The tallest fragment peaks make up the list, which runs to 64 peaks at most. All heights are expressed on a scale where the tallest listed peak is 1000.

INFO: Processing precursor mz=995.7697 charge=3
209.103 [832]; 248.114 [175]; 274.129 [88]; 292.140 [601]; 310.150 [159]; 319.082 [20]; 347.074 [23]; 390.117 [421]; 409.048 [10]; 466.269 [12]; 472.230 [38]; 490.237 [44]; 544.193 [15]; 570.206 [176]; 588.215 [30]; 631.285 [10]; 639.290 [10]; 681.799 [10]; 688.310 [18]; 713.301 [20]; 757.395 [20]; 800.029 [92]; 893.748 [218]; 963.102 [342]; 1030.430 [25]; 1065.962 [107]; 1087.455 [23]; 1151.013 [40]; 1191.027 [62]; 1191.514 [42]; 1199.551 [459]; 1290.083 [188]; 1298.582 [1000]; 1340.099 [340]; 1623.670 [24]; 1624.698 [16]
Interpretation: AHT[Phospho]PTPGIYMGRPTHSGGGGGGGGGGGGGGGGGGR
Match confidence: moderate
Other possibilities: AHTPT[Phospho]PGIYMGRPTHSGGGGGGGGGGGGGGGGGGR - very weak
Same sequence; the site is what is uncertain.
Protein's organism: Mus musculus
Fragment matches for the first candidate: 631.29 [y9]; 688.31 [y10]; 1030.43 [y16]; 1087.46 [y17]; 713.30 [y21^2]; 1623.67 [y23]; 1065.96 [y27^2]; 1151.01 [y29^2]; 1199.55 [y30^2]; 1298.58 [y32^2]; 209.10 [b2]; 390.12 [b3]; 588.22 [b5]; 681.80 [b12^2]; 1191.03 [y30-NH3^2]; 1290.08 [y32-NH3^2]; 1340.10 [y33-H3PO4^2]; 292.14 [b3-H3PO4]; 490.24 [b5-H3PO4]; 570.21 [b5-H2O]; 757.40 [b8-H3PO4]; 963.10 [prec-H3PO4^3]

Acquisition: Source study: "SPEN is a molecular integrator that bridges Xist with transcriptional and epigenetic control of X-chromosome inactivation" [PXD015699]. The biological source of the sample is Mus musculus. Nuclear extracts from 50 million cells, sonication and Benzonase digestion, overnight GFP-trap magnetic agarose immunoprecipitation, five washes. Experimental condition: material: nuclear extract; extract: GFP-trap immunoprecipitate. Enzyme: trypsin. MS/MS on Q Exactive HF-X, fragmentation by HCD.